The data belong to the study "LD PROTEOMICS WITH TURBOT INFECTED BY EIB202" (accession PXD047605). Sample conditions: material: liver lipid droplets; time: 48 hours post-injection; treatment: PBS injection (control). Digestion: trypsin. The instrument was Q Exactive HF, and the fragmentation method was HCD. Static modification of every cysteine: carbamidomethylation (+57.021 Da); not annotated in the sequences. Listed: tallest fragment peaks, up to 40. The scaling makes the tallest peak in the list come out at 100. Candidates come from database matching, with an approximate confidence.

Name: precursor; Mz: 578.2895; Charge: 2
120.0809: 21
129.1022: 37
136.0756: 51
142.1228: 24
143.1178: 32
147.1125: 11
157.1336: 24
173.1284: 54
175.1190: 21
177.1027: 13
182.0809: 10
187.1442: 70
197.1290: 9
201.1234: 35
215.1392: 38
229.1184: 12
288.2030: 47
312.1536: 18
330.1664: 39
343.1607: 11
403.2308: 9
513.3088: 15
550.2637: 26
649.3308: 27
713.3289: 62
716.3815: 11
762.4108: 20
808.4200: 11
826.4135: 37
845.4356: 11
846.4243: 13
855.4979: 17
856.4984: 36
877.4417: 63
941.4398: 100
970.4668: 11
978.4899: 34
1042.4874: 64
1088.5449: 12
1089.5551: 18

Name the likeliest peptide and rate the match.
  ITDLYM(+15.99)DLR [confident, 99%]

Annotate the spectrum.
* 941.4398 = y_7
* 187.1442 = a_2
* 1042.4874 = y_8
* 877.4417 = y_7-CH4SO
* 713.3289 = y_5
* 136.0756 = imm. Y
* 288.2030 = y_2
* 330.1664 = b_3
* 215.1392 = b_2
* 826.4135 = y_6
* 201.1234 = internal DL-CO
* 978.4899 = y_8-CH4SO
* 649.3308 = y_5-CH4SO
* 550.2637 = y_4
* 175.1190 = y_1
* 762.4108 = y_6-CH4SO
* 312.1536 = b_3-H2O
* 229.1184 = internal DL
* 197.1290 = b_2-H2O
* 403.2308 = y_3

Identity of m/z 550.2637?
What appears at m/z 550.2637 is y_4, namely the last 4 residues (MDLR), charge 1+.

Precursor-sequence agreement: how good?
Calc. m/z 578.2894, error +0.2 ppm.